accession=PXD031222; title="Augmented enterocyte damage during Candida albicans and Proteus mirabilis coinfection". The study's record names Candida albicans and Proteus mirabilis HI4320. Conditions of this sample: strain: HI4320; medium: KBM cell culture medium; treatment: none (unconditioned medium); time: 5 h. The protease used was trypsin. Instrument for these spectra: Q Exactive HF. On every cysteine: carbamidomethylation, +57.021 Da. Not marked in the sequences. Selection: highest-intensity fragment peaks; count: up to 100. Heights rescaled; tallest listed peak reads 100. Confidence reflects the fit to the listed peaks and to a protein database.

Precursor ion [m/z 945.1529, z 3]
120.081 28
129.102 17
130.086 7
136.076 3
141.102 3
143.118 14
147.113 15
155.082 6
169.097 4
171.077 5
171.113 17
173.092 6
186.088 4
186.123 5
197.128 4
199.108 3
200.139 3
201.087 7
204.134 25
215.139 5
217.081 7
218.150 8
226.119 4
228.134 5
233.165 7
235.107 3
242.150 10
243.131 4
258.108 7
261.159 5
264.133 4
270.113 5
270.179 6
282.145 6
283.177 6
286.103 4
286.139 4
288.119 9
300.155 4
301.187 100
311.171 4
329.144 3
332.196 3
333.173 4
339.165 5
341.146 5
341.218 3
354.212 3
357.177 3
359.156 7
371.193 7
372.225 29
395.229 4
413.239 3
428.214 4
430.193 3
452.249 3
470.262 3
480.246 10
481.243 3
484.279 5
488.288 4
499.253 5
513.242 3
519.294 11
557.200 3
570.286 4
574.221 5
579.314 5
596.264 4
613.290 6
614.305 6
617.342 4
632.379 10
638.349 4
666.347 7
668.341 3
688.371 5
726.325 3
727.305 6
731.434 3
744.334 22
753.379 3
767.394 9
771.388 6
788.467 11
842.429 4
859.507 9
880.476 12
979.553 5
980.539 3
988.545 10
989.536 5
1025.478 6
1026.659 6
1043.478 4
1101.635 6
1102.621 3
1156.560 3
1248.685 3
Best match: AVAEGANMPTTIAATDAFIEAGVLFAPGK, 99%
Formula: C127H201N31O40S
Precursor mass error: +0.0 ppm
Explained intensity: 73%
Protein match: Glutamate dehydrogenase (gdhA, B4F018)
Species: Proteus mirabilis
Residues whose order the peaks leave open: A1-V2, P9-T11, A13-A17
Peak identities: 120.081 F immonium; 129.102 y(1)-H2O; 130.086 y(1)-NH3; 141.102 int(AP-CO); 143.118 a(2); 147.113 y(1); 155.082 int(PG); 169.097 int(AP); 171.113 b(2); 173.092 int(AT); 186.088 int(AN); 186.123 y(2)-H2O; 197.128 int(TI-H2O); 199.108 int(PT); 201.087 int(AE); 204.134 y(2); 215.139 int(TI); 217.081 int(TD); 226.119 int(APG); 228.134 int(AGV); 233.165 int(FI-CO); 242.150 b(3); 258.108 int(AEG); 261.159 int(FI); 282.145 int(VAE-H2O); 283.177 y(3)-H2O; 288.119 int(ATD); 300.155 int(VAE); 301.187 y(3); 329.144 int(AEGA); 332.196 int(AFI); 341.218 int(AGVL); 354.212 y(4)-H2O; 357.177 int(VAEG); 359.156 int(AATD); 371.193 b(4); 372.225 y(4); 413.239 int(PTTI); 428.214 b(5); 481.243 b(6)-H2O; 484.279 int(PTTIA); 499.253 b(6); 519.294 y(5); 596.264 b(7)-NH3; 613.290 b(7); 632.379 y(6); 726.325 b(8)-H2O; 727.305 b(8)-NH3; 731.434 y(7); 744.334 b(8); 788.467 y(8); 859.507 y(9); 988.545 y(10); 1025.478 b(11)-H2O; 1043.478 b(11); 1101.635 y(11); 1156.560 b(12); 1248.685 y(12)
Likely interfering peptide: GVLGYTEDAVVSTDFNGEVLTSVFDAK, charge 3, m/z 945.13; its peaks: 218.150 y(2); 270.179 b(3); 480.246 y(4); 579.314 y(5); 666.347 y(6); 767.394 y(7); 880.476 y(8)